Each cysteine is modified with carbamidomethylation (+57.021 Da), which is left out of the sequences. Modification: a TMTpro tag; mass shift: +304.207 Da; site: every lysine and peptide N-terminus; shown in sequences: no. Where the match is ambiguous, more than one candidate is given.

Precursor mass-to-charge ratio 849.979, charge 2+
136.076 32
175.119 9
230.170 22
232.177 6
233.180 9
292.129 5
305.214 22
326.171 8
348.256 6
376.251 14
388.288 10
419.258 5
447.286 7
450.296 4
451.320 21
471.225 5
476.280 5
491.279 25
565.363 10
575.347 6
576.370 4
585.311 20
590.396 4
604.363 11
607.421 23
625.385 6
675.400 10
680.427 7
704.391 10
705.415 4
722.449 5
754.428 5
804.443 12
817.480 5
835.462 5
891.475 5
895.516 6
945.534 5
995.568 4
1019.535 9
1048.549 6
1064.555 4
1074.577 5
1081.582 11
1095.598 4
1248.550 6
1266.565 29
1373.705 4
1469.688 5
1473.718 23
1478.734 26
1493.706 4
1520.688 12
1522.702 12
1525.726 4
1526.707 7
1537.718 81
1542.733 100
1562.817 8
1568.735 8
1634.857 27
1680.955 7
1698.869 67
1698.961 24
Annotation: y_1 +K at 451.320; y_3 +SS at 625.385; y_4 +E at 754.428; y_6 +LQ at 995.568; b_1 +N at 419.258; b_2 +G at 476.280; b_3 +V at 575.347; b_4 +E at 704.391; b_5 +L at 817.480; b_6 +Q at 945.534; b_7 +E at 1074.577; precursor at 1698.961; tag ion at 305.214
Peptide call: NGVELQESSK [highly likely]
Modifications: only the fixed ones; Explained intensity: 14%; Backbone bonds with an ion: 8 of 9; Protein: Titin (TTN, Q8WZ42); Species: Homo sapiens; Measured neutral mass: 1697.943 Da; Specificity: one end was not made by the enzyme; Order taken from the database: none

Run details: Material from Homo sapiens was analysed. The proteins had been digested by trypsin. Acquisition instrument: Q Exactive HF-X. The software merged each recognised isotope cluster into one peak at charge 1.